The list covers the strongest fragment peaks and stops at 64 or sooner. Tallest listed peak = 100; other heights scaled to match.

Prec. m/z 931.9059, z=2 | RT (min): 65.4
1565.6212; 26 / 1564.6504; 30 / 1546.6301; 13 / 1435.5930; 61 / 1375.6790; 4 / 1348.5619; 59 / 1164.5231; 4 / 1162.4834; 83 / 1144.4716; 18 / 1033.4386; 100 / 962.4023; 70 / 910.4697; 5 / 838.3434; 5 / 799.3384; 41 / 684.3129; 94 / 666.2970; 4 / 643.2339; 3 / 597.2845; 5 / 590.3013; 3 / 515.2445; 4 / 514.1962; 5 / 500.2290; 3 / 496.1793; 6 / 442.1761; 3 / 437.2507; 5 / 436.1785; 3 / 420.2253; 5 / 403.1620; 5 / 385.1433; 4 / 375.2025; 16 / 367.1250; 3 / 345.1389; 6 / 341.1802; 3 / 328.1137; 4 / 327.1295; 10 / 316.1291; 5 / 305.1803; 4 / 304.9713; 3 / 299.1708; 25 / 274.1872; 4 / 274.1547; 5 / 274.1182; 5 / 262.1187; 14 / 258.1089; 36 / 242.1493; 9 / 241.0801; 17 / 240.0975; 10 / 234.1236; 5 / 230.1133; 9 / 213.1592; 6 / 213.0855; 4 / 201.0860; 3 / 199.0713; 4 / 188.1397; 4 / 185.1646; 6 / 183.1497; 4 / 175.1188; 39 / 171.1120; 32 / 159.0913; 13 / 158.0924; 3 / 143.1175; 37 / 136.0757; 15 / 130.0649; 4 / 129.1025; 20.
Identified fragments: 175.1188 -> y1 +R; 274.1872 -> y2 +V; 437.2507 -> y3 +Y; 597.2845 -> y4 +C(cam); 684.3129 -> y5 +S; 799.3384 -> y6 +D; 962.4023 -> y7 +Y; 1033.4386 -> y8 +A; 1162.4834 -> y9 +E; 1348.5619 -> y10 +W; 1435.5930 -> y11 +S; 171.1120 -> b2 +GL; 299.1708 -> b3 +Q; 515.2445 -> b5 +ES; 158.0924 -> y1-NH3; 420.2253 -> y3-NH3; 666.2970 -> y5-H2O; 1144.4716 -> y9-H2O; 1546.6301 -> y12-H2O; 838.3434 -> y13-NH3++; 143.1175 -> a2; 201.0860 -> internal-EA; 230.1133 -> internal-QE-CO; 240.0975 -> internal-QE-H2O; 242.1493 -> internal-LQ; 258.1089 -> internal-QE; 274.1182 -> internal-SW; 316.1291 -> internal-WE; 327.1295 -> internal-QES-H2O; 345.1389 -> internal-QES; 403.1620 -> internal-ESW; 136.0757 -> immonium Y; 159.0913 -> immonium W
Sequences that fit: {"GLQESWEAYDSC(cam)YVR": "99%"}
Molecular formula: C81H115N21O28S
Monoisotopic mass: 1861.7941 Da
Precursor mass error: +1.7 ppm
Matched intensity: 78%
Bonds covered: 13 of 14
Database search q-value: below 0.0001
Protein match: Protein DD3-3 (DPMN_035789, A0A9D4MAC3)
Position in protein: 268-282
Taxon: Dreissena polymorpha
Neutral mass: 1861.797 Da

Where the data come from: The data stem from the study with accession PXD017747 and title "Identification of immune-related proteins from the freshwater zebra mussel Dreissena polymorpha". Sample species: Dreissena polymorpha. The digestion used trypsin. Note that the instrument was Q Exactive HF.